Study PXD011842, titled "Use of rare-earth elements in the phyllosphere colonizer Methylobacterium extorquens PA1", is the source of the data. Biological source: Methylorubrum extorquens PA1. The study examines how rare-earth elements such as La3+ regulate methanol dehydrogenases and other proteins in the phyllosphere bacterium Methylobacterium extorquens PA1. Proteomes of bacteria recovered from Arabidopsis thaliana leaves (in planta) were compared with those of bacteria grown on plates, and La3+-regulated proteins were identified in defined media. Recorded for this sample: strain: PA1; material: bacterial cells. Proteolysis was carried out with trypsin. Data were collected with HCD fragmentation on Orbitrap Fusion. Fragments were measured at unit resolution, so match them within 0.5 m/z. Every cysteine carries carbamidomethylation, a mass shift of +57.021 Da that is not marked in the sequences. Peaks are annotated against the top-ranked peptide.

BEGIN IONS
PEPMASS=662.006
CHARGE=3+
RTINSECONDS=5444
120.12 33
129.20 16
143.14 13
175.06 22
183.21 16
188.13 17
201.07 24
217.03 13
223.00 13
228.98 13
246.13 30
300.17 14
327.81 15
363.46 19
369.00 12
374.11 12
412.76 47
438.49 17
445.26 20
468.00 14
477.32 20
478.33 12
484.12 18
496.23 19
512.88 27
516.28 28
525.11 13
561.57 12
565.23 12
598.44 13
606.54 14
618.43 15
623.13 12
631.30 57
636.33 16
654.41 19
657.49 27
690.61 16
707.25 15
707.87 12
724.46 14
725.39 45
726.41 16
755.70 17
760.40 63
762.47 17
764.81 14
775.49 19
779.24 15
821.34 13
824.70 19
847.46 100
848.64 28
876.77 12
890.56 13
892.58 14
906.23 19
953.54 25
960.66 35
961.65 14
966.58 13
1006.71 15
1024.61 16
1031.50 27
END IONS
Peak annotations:
| m/z | ion |
|---|---|
| 175.06 | y1 +R |
| 246.13 | y2 +A |
| 374.11 | y3 +Q |
| 445.26 | y4 +A |
| 516.28 | y5 +A |
| 631.30 | y6 +D |
| 760.40 | y7 +E |
| 847.46 | y8 +S |
| 960.66 | y9 +L |
| 1031.50 | y10 +A |
| 496.23 | b5 |
| 654.41 | b7 +SA |
| 725.39 | b8 +A |
| 412.76 | b9++ +V |
| 953.54 | b10 +E |
| 477.32 | b10++ |
| 1024.61 | b11 +A |
| 512.88 | b11++ |
| 636.33 | b7-H2O |
| 726.41 | b8 13C |
| 848.64 | y8 13C |
| 961.65 | y9 13C |
Assignment: PSTPLSAAVEALSEDAAQAR (0.99)
PTMs: none
Elemental formula: C83H138N24O32
Calculated mass: 1982.9909 Da
Intensity explained: 51%
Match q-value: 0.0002
Protein match: DNA ligase (ligA, A9VWA4)
Residues: 2-21
Neutral mass: 1982.996 Da
Residues whose order the peaks leave open: P1-L5, S6-A7